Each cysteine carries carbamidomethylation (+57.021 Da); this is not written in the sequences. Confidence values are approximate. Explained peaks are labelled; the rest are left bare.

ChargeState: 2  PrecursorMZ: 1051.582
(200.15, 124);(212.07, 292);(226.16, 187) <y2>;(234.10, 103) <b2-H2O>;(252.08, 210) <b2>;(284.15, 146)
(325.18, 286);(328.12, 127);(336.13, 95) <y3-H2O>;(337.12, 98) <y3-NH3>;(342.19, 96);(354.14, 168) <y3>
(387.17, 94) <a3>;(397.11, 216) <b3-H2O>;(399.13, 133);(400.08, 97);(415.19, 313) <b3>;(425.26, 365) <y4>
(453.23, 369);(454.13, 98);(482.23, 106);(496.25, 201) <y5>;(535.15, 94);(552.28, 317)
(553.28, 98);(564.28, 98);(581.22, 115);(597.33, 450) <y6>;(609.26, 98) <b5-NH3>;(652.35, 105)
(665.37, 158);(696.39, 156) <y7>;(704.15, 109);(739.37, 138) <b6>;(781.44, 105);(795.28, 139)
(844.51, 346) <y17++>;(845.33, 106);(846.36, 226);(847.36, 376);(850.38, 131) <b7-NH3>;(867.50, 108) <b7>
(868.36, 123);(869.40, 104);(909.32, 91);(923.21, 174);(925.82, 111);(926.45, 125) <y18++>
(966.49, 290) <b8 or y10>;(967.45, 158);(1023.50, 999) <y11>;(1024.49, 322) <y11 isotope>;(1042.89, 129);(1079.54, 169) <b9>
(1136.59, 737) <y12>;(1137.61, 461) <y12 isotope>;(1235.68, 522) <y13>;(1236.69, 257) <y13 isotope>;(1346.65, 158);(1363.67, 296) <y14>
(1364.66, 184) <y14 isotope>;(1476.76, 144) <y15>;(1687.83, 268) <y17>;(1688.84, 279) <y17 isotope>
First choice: DK(+8)YPNLQVIGGNVVTAAQAK(+8)
Certainty: confident, 99%
PTMs: a heavy SILAC label on K2 and a heavy SILAC label on K20 | Chemical formula: C80[13C]12H152N22[15N]4O29 | Calculated monoisotopic mass: 2101.1503 Da | Cleavages seen: 13 of 19 | Order not shown by the fragments: D1-K2, P4-N5, G10-V13, A19-K20

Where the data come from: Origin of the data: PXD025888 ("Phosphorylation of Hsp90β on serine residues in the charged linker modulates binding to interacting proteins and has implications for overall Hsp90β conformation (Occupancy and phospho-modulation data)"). The sample originates from Homo sapiens. MS instrument: Orbitrap Fusion. Expect fragment mass errors of up to 0.5 m/z.